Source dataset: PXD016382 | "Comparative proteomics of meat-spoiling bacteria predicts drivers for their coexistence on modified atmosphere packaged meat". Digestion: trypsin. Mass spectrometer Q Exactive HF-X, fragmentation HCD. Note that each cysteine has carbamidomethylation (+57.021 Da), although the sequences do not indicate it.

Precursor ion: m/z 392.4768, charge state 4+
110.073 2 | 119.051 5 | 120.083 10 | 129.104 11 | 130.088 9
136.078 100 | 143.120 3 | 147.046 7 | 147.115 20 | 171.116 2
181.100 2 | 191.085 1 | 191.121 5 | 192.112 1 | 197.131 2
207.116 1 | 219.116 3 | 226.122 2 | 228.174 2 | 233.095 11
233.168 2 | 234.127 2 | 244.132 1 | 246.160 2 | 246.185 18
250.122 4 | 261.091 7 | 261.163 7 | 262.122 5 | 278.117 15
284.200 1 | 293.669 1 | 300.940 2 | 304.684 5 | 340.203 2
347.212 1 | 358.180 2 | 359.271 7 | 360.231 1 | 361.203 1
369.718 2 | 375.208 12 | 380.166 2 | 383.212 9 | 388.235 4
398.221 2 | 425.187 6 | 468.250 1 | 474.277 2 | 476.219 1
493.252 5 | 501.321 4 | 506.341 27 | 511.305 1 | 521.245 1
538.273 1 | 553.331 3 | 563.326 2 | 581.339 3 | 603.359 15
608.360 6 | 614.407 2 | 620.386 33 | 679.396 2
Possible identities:
  EIDKLAAFAPLHNK	90%
PTMs: none
Elemental formula: C72H115N19O20
Calculated monoisotopic mass: 1565.8566 Da
Share of listed intensity explained: 19%
Bonds covered: 6 of 13
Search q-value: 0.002
Protein match: Acetate kinase (ackA, A0A1D2LLN0)
Position in protein: 111-124
Order not shown by the fragments: E1-F8
Annotated peaks: 147.115 y1; 129.104 y1-H2O; 120.083 immonium F; 130.088 y1-NH3; 261.163 y2; 608.360 y5; 304.684 y5++; 581.339 b5-H2O; 679.396 y6; 110.073 immonium H; 398.221 y3; 340.203 y6++; 244.132 y2-NH3; 511.305 y4; 468.250 b4-H2O